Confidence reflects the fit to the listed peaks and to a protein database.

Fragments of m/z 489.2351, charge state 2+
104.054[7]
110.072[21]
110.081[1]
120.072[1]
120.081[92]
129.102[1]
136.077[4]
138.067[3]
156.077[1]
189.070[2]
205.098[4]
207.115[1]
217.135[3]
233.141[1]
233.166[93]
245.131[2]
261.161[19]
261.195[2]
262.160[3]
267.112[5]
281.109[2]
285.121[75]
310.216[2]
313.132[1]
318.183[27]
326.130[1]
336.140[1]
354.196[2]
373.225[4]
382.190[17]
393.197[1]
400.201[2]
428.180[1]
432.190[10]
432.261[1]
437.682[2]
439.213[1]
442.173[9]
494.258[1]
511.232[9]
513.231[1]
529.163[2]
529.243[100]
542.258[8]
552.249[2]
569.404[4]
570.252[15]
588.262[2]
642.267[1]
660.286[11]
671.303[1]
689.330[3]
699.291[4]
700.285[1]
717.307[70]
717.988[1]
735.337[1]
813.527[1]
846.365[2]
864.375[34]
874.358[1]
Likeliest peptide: LFGMPFHE (99%)
Theoretical neutral mass: 976.4477 Da | Bonds covered: 6 of 7 | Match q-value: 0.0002 | From protein: Large ribosomal subunit protein uL5 (rplE, A0A8S0VVW0) | Protein positions: 172-179
Matched peaks: 104.054 (imm(M)) | 110.072 (imm(H)) | 120.081 (imm(F)) | 189.070 (internal-GM) | 205.098 (internal-FG) | 217.135 (internal-PF-CO) | 233.166 (a2) | 245.131 (internal-PF) | 261.161 (b2) | 267.112 (y2-H2O) | 285.121 (y2) | 318.183 (b3) | 336.140 (internal-FGM) | 382.190 (internal-PFH) | 432.190 (y3) | 511.232 (y4-H2O) | 513.231 (internal-MPFH) | 529.243 (y4) | 660.286 (y5) | 699.291 (y6-H2O) | 717.307 (y6) | 846.365 (y7-H2O) | 864.375 (y7)

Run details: The sample derives from Acididesulfobacillus acetoxydans. Conditions of this sample: strain: DSM 29876; material: cells; medium: anoxic basal medium with glycerol and yeast extract; time: mid-exponential phase; treatment: sulfate as electron acceptor (20 mM sulfate). Proteins were digested with trypsin. Run on Orbitrap Exploris 480, fragmented with HCD.